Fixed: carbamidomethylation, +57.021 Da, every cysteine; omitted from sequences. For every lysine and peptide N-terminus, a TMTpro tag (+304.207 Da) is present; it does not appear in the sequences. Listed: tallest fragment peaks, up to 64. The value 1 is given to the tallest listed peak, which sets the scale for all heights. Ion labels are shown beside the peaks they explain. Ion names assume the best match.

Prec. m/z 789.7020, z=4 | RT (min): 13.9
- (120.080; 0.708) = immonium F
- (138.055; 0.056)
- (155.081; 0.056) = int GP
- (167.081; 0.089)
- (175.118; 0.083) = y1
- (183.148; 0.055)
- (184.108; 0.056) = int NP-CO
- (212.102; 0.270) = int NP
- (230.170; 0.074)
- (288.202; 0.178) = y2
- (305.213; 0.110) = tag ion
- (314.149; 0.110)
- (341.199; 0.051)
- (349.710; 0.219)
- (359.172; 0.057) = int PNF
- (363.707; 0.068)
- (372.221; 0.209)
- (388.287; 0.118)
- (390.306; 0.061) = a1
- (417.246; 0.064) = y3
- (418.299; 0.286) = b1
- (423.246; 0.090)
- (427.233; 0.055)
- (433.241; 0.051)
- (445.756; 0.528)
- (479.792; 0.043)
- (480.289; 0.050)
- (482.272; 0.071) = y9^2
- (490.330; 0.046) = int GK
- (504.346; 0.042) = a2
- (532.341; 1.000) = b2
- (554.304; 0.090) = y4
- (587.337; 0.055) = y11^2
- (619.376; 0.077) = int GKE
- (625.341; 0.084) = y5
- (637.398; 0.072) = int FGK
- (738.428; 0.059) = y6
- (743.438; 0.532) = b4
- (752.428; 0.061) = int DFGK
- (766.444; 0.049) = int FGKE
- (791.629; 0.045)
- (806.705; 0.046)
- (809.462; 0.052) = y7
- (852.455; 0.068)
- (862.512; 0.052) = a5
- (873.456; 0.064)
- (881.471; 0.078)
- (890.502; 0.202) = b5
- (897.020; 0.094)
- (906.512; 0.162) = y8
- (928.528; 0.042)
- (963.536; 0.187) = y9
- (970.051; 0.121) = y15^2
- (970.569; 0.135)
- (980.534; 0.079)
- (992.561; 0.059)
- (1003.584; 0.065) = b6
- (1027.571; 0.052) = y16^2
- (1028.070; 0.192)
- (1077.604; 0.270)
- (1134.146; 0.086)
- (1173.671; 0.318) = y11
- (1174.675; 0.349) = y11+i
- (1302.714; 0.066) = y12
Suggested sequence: LNPNFLVDFGKEPLGPALAHELR - very high
PTMs: only the fixed ones
Molecular formula: C134[13C]14H233N33[15N]4O38
Theoretical neutral mass: 3154.7788 Da
Precursor mass error: +0.0 ppm
Intensity explained: 65%
Backbone bonds with an ion: 18 of 22
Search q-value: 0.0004
Protein match: Methanethiol oxidase (SELENBP1, Q13228)
Measured neutral mass: 3154.779 Da
Stretches of unproven order: P3-N4, F9-K11, P13-L14

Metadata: Species: Homo sapiens. Peptides were produced with trypsin as the protease. Spectra were acquired by HCD fragmentation; the instrument was Orbitrap Astral.